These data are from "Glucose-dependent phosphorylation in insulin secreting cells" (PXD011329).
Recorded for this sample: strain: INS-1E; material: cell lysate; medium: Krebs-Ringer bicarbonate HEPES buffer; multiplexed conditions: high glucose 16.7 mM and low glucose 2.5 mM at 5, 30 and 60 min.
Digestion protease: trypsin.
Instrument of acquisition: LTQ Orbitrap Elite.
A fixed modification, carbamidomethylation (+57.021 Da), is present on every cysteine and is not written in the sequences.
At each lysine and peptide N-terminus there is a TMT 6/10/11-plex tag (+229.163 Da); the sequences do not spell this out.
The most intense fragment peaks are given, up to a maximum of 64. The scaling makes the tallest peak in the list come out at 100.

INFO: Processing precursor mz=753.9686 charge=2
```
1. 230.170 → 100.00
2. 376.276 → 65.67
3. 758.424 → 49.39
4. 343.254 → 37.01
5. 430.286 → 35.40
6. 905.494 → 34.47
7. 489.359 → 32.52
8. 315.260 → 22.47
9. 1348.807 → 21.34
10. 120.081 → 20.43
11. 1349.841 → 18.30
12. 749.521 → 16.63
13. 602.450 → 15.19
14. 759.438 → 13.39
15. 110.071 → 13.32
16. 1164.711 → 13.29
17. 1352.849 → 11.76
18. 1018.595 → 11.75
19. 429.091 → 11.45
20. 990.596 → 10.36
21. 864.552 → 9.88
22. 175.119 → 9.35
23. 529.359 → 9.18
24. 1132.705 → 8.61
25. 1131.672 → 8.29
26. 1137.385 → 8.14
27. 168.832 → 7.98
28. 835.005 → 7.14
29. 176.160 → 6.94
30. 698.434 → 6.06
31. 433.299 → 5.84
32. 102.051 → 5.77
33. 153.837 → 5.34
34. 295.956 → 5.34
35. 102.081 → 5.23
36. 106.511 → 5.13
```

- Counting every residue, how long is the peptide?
  Residues: 9.

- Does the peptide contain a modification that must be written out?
  No, none to report.

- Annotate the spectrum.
  376.276 = y1 +K; 489.359 = y2 +I; 602.450 = y3 +I; 749.521 = y4 +F; 864.552 = y5 +D; 343.254 = b1 +I; 430.286 = b2 +S; 529.359 = b3 +V; 758.424 = b5 +ND; 905.494 = b6 +F; 1018.595 = b7 +I; 1131.672 = b8 +I; 315.260 = a1; 120.081 = Imm-F; 230.170 = whole tag

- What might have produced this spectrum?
  1. ISVNDFIIK (prob. 0.99)